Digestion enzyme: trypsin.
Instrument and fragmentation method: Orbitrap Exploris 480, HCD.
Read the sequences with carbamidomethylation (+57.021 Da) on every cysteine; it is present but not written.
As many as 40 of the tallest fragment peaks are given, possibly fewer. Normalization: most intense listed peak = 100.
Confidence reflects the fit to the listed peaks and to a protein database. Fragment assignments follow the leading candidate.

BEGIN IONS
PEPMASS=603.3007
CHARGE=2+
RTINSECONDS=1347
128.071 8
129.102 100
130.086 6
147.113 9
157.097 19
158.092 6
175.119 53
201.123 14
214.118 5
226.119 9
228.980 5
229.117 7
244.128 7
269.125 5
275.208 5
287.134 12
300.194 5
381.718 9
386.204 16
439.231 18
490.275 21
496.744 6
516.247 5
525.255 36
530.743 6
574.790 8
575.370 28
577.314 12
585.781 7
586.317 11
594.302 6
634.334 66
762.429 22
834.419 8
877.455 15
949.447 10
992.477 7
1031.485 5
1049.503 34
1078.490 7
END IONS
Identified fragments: 129.102 = a2, 157.097 = b2, 158.092 = y1-NH3, 175.119 = y1, 201.123 = internal-SL, 214.118 = b3, 244.128 = internal-DK, 381.718 = y7(2+), 439.231 = y8(2+), 490.275 = y4, 496.744 = y9(2+), 516.247 = b11(2+), 525.255 = y10(2+), 574.790 = y11(2+), 577.314 = y5, 634.334 = y6, 762.429 = y7, 877.455 = y8, 992.477 = y9, 1031.485 = b11, 1049.503 = y10
Peptide: GVGDDKGSLMAR, secure
Precursor error: -0.1 ppm
Share of listed intensity explained: 73%
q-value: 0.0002
Measured neutral mass: 1204.587 Da
Residues the ladder does not order: L9-A11